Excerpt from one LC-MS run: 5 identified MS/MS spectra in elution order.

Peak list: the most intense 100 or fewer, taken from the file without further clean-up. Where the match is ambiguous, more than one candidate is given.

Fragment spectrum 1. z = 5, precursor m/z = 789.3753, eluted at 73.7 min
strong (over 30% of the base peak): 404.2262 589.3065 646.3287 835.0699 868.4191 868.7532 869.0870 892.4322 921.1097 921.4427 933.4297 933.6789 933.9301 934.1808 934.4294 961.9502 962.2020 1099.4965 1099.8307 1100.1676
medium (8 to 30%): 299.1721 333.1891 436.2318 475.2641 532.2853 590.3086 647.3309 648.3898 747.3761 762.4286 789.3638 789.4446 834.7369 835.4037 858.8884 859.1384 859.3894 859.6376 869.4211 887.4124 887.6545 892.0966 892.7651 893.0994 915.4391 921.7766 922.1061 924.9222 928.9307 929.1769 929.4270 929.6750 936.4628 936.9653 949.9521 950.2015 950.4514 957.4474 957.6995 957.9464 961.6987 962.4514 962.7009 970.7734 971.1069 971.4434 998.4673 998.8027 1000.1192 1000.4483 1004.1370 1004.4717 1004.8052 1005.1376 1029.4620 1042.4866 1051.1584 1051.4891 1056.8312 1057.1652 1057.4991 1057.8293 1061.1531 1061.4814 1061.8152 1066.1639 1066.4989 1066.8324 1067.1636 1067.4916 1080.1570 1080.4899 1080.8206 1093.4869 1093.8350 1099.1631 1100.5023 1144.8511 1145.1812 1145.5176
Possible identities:
1) VLGQLHGGPSSC[+45.9877]SATGTNRSDQYGRVFTSWTGGGAAASR | 90%
What each peak is: internal-LGQ at 299.1721, y3+ at 333.1891, y4+ at 404.2262, internal-GQLH at 436.2318, y5+ at 475.2641, y6+ at 532.2853, y7+ at 589.3065, y7+ iso1 at 590.3086, y8+ at 646.3287, y8+ iso1 at 647.3309, b6+ at 648.3898, y9+ at 747.3761, b8+ at 762.4286, y24+++ at 834.7369, y24+++ iso1 at 835.0699, y24+++ iso2 at 835.4037, y25+++ at 868.4191, y25+++ iso1 at 868.7532, y25+++ iso2 at 869.0870, y25+++ iso3 at 869.4211, y26+++ at 892.0966, y26+++ iso1 at 892.4322, y26+++ iso2 at 892.7651, y26+++ iso3 at 893.0994, y10-H2O+ at 915.4391, y27+++ at 921.1097, y27+++ iso1 at 921.4427, y27+++ iso2 at 921.7766, y27+++ iso3 at 922.1061, y18++ at 936.4628, y18++ iso1 at 936.9653, y28+++ at 970.7734, y28+++ iso1 at 971.1069, y28+++ iso2 at 971.4434, b29+++ at 1004.1370, b29+++ iso1 at 1004.4717, b29+++ iso2 at 1004.8052, b29+++ iso3 at 1005.1376, y31+++ at 1061.1531, y31+++ iso1 at 1061.4814, y31+++ iso2 at 1061.8152, b30+++ at 1066.1639, b30+++ iso1 at 1066.4989, b30+++ iso2 at 1066.8324, b30+++ iso3 at 1067.1636, y32+++ at 1080.1570, y32+++ iso1 at 1080.4899, y32+++ iso2 at 1080.8206, y33+++ at 1099.1631, y33+++ iso1 at 1099.4965, y33+++ iso2 at 1099.8307, y33+++ iso3 at 1100.1676, y34+++ at 1144.8511, y34+++ iso1 at 1145.1812, y34+++ iso2 at 1145.5176

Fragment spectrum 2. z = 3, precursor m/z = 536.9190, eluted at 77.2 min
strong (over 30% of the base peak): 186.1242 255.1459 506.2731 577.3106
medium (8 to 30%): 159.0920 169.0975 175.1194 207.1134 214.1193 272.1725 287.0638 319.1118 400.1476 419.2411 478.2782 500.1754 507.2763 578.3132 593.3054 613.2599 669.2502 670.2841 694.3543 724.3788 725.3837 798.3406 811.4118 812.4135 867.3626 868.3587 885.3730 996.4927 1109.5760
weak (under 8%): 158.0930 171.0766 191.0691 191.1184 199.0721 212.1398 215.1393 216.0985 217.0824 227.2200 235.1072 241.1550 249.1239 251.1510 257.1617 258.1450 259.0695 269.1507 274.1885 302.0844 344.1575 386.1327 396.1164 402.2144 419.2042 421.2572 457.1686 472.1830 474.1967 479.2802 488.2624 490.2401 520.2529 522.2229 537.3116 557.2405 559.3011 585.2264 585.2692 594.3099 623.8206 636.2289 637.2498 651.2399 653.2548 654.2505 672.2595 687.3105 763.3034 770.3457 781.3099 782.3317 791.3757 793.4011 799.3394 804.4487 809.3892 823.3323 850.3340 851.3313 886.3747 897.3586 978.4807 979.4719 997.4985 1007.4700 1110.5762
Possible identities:
1) NVC[+45.9877]HLGQSFASFPR | 90%
What each peak is: y1-NH3+ at 158.0930, y1+ at 175.1194, a2+ at 186.1242, internal-SF-CO at 207.1134, b2+ at 214.1193, internal-QS at 216.0985, internal-SF at 235.1072, internal-HL at 251.1510, y2-NH3+ at 255.1459, internal-C[+45.9877]H-CO at 259.0695, y2+ at 272.1725, internal-C[+45.9877]H at 287.0638, internal-VC[+45.9877]H at 386.1327, internal-C[+45.9877]HL at 400.1476, y3-NH3+ at 402.2144, y3+ at 419.2411, internal-C[+45.9877]HLG at 457.1686, a4+ at 472.1830, y4-H2O+ at 488.2624, y9-NH3++ at 490.2401, b4+ at 500.1754, y4+ at 506.2731, y4+ iso1 at 507.2763, y5-H2O+ at 559.3011, y5+ at 577.3106, y5+ iso1 at 578.3132, a5+ at 585.2692, b5+ at 613.2599, y11++ at 623.8206, b6-NH3+ at 653.2548, b6+ at 670.2841, y6+ at 724.3788, y6+ iso1 at 725.3837, a7+ at 770.3457, b7-NH3+ at 781.3099, y7-H2O+ at 793.4011, b7+ at 798.3406, b7+ iso1 at 799.3394, y7+ at 811.4118, y7+ iso1 at 812.4135, b8-H2O+ at 867.3626, b8-H2O+ iso1 at 868.3587, b8+ at 885.3730, b8+ iso1 at 886.3747, y9-H2O+ at 978.4807, y9-NH3+ at 979.4719, y9+ at 996.4927, y9+ iso1 at 997.4985, y10+ at 1109.5760, y10+ iso1 at 1110.5762

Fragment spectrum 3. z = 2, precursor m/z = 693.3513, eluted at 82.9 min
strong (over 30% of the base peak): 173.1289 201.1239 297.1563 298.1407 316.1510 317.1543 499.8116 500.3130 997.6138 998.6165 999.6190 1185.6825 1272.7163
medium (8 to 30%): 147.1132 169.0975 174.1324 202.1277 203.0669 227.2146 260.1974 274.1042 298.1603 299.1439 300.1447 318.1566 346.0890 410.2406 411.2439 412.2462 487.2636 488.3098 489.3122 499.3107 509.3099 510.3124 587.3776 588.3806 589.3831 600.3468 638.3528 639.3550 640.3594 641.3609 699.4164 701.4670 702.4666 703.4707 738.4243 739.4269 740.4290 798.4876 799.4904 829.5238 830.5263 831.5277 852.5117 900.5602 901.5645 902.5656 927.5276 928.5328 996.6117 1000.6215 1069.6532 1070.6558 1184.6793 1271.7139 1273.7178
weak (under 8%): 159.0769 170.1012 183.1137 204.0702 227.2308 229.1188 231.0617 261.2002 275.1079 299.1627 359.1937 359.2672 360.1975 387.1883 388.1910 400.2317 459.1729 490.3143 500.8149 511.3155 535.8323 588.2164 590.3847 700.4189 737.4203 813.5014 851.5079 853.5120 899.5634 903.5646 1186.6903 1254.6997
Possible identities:
1) DDDLEVVLSPQR | 90%
What each peak is: a2+ at 203.0669, b2+ at 231.0617, b3+ at 346.0890, y3+ at 400.2317, b4+ at 459.1729, y4+ at 487.2636, b5+ at 588.2164, y5+ at 600.3468, y6+ at 699.4164, y6+ iso1 at 700.4189, y7+ at 798.4876, y7+ iso1 at 799.4904, y8+ at 927.5276, y8+ iso1 at 928.5328
Probable co-eluting peptide: ISDAPAQIVEVLK (2+), giving y1+ at 147.1132, b2+ at 201.1239, y2+ at 260.1974, b3+ at 316.1510, y3+ at 359.2672, b4+ at 387.1883, y4+ at 488.3098, y5+ at 587.3776, y8+ at 899.5634, y9+ at 996.6117

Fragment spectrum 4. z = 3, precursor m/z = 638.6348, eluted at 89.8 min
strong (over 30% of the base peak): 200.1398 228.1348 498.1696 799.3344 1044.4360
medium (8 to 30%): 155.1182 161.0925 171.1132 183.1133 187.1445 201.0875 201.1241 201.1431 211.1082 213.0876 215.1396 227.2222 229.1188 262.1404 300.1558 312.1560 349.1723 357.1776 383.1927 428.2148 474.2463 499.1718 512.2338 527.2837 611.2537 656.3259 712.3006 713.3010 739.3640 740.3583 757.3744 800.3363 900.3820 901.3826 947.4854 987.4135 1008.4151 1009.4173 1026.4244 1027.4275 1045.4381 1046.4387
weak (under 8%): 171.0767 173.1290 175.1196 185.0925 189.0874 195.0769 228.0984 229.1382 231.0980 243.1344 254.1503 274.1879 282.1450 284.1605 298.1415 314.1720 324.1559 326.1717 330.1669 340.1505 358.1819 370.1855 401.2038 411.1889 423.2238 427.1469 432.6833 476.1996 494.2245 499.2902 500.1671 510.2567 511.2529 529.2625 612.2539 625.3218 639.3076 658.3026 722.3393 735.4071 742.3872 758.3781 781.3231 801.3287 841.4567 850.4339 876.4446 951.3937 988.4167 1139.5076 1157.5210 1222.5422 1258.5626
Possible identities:
1) NLEAVETLGSTSTIC[+45.9877]SDK | 90%
What each peak is: internal-ST-CO at 161.0925, internal-ST-H2O at 171.0767, internal-AV at 171.1132, internal-TL-CO at 187.1445, internal-ST at 189.0874, a2+ at 200.1398, internal-EA at 201.0875, internal-VE-CO at 201.1241, a2+ iso1 at 201.1431, b2-NH3+ at 211.1082, internal-ET-H2O at 213.0876, internal-TL at 215.1396, b2+ at 228.1348, internal-VE at 229.1188, b2+ iso1 at 229.1382, internal-ET at 231.0980, internal-LE at 243.1344, y2+ at 262.1404, internal-EAV-H2O at 282.1450, internal-EAV at 300.1558, internal-VET-H2O at 312.1560, internal-LEA at 314.1720, internal-VET at 330.1669, b3-NH3+ at 340.1505, y3+ at 349.1723, b3+ at 357.1776, b3+ iso1 at 358.1819, internal-AVET at 401.2038, b4-NH3+ at 411.1889, b4+ at 428.2148, y4+ at 498.1696, y4+ iso1 at 499.1718, a5+ at 499.2902, b5-NH3+ at 510.2567, b5+ at 527.2837, y5+ at 611.2537, y5+ iso1 at 612.2539, b6+ at 656.3259, y6+ at 712.3006, y6+ iso1 at 713.3010, b7-H2O+ at 739.3640, b7+ at 757.3744, b7+ iso1 at 758.3781, y7-H2O+ at 781.3231, y7+ at 799.3344, y7+ iso1 at 800.3363, y8+ at 900.3820, y8+ iso1 at 901.3826, y9+ at 987.4135, y9+ iso1 at 988.4167, y10-H2O+ at 1026.4244, y10-H2O+ iso1 at 1027.4275, y10+ at 1044.4360, y10+ iso1 at 1045.4381, y10+ iso2 at 1046.4387, y11-H2O+ at 1139.5076, y11+ at 1157.5210, y12+ at 1258.5626

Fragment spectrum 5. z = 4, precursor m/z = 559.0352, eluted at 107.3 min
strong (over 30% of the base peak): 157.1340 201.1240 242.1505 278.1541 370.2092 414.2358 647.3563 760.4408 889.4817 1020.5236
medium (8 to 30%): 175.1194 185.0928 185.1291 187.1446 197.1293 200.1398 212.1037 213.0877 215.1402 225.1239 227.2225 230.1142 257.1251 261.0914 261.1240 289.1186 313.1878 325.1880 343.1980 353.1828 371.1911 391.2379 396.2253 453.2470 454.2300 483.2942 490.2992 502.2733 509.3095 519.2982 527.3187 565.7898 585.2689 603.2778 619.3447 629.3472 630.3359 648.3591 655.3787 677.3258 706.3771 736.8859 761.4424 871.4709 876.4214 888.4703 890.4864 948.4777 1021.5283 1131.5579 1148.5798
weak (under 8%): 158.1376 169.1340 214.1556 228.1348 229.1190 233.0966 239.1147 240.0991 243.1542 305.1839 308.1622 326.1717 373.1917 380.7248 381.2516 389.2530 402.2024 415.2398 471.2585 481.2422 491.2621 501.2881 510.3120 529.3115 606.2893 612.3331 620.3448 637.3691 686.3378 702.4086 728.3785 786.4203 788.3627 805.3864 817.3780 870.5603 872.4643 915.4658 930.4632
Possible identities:
1) LQEISDMLQNIGNASETTLR | 90%
What each peak is: y1+ at 175.1194, a2+ at 214.1556, b2-NH3+ at 225.1239, b2+ at 242.1505, b2+ iso1 at 243.1542, a3+ at 343.1980, b3-H2O+ at 353.1828, b3+ at 371.1911, y3+ at 389.2530, y4+ at 490.2992, y5+ at 619.3447, y5+ iso1 at 620.3448, b6+ at 686.3378, y6+ at 706.3771, b7+ at 817.3780, b8+ at 930.4632, y9+ at 948.4777
Probable co-eluting peptide: AIQTLQMELQQIMK (3+), giving b2+ at 185.1291, y2+ at 278.1541, b3+ at 313.1878, y3+ at 391.2379, b4+ at 414.2358, y4+ at 519.2982, b5+ at 527.3187, y5+ at 647.3563, b6+ at 655.3787, y6+ at 760.4408, b7+ at 786.4203, y7+ at 889.4817, b8+ at 915.4658, y8+ at 1020.5236, y9+ at 1148.5798

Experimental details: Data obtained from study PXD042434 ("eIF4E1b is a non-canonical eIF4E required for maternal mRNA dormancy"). Source organism: Danio rerio. Proteolytic enzyme: trypsin. The experiment used HCD for fragmentation.